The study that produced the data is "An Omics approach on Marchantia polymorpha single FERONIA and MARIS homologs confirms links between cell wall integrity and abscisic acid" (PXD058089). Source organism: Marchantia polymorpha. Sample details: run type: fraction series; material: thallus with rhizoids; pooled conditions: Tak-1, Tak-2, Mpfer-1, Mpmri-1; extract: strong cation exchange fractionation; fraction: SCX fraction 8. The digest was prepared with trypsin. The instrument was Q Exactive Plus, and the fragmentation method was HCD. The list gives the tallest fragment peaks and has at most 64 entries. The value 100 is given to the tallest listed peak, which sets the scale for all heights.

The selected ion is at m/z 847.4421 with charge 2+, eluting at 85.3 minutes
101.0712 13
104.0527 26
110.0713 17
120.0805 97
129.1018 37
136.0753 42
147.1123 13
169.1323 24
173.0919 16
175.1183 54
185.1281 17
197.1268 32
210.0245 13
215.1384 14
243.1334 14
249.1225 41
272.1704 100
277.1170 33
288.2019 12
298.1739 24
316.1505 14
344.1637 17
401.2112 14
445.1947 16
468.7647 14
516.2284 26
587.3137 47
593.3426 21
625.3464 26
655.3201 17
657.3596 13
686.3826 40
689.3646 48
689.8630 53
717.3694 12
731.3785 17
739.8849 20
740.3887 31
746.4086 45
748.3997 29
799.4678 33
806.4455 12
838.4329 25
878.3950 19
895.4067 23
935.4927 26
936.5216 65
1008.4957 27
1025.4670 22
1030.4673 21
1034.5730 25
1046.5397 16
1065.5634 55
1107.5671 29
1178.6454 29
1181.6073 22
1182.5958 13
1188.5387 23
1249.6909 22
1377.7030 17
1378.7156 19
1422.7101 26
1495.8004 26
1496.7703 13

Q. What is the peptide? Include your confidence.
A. SDLEALEHLVSVEPR
Conf.: confident
Runners-up: nothing close

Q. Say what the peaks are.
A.
imm. H: 110.0713
y1+: 175.1183
int AL: 185.1281
int LE-CO: 215.1384
int LE: 243.1334
y2+: 272.1704
b3+: 316.1505
y3+: 401.2112
b4+: 445.1947
y8++: 468.7647
b5+: 516.2284
y5+: 587.3137
y11++: 625.3464
y6+: 686.3826
y12++: 689.8630
y13++: 746.4086
y7+: 799.4678
parent-H2O++: 838.4329
b8+: 895.4067
y8+: 936.5216
b9+: 1008.4957
y9+: 1065.5634
b10+: 1107.5671
y10+: 1178.6454
y11+: 1249.6909
y12+: 1378.7156
b13+: 1422.7101

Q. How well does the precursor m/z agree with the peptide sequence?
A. Computed m/z 847.4414, giving +0.8 ppm error.

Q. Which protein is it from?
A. ELYS-like domain-containing protein (AXG93_411s1160, A0A176VFS3), residues 59 to 73 (not unique: other genes encoding it, 1).